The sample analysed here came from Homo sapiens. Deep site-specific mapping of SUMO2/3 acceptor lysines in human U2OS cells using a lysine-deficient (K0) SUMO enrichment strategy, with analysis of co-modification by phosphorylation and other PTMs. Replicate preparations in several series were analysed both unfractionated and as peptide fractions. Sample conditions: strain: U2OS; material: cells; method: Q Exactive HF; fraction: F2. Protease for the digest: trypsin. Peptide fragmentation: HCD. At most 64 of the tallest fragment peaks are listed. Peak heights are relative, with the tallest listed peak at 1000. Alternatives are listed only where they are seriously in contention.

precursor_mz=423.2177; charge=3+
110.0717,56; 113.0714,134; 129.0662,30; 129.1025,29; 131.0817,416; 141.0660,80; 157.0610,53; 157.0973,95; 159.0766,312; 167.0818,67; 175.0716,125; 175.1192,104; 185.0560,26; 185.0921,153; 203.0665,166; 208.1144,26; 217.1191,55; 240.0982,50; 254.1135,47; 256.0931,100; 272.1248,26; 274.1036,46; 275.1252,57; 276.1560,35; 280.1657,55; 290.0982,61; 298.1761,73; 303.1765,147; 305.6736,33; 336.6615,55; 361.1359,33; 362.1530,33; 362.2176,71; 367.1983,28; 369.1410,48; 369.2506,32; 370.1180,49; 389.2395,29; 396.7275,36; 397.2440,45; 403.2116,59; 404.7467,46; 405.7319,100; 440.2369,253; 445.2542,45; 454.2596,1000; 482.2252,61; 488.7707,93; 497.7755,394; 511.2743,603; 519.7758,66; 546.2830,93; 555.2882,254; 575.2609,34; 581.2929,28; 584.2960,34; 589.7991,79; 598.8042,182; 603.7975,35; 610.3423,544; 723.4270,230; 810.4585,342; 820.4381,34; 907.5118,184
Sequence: ASDSPSLVAHQR (0.99)
Modified residues: none
Precursor error: -0.3 ppm
Cleavages seen: 11 of 11
Source protein: Zinc finger protein 7 (ZNF7, P17097)
Protein's organism: Homo sapiens
Measured neutral mass: 1266.631 Da
Order taken from the database: none
Annotation:
110.0717	H immonium
131.0817	a(2)
141.0660	b(2)-18
157.0973	int(SP-28)
159.0766	b(2)
167.0818	int(SP-18)
175.0716	int(SD-28)
175.1192	y(1)
185.0560	int(SD-18)
185.0921	int(SP)
203.0665	int(SD)
254.1135	int(SPS-18)
256.0931	b(3)-18
272.1248	int(SPS)
274.1036	b(3)
280.1657	int(PSL-18)
290.0982	int(SDS)
298.1761	int(PSL)
303.1765	y(2)
305.6736	y(5)(2+)
361.1359	b(4)
362.2176	y(6)(2+)
396.7275	y(7)-18(2+)
397.2440	int(PSLV)
405.7319	y(7)(2+)
440.2369	y(3)
445.2542	y(8)-18(2+)
454.2596	y(8)(2+)
488.7707	y(9)-18(2+)
497.7755	y(9)(2+)
511.2743	y(4)
546.2830	y(10)-18(2+)
555.2882	y(10)(2+)
589.7991	y(11)-18(2+)
598.8042	y(11)(2+)
610.3423	y(5)
723.4270	y(6)
810.4585	y(7)
907.5118	y(8)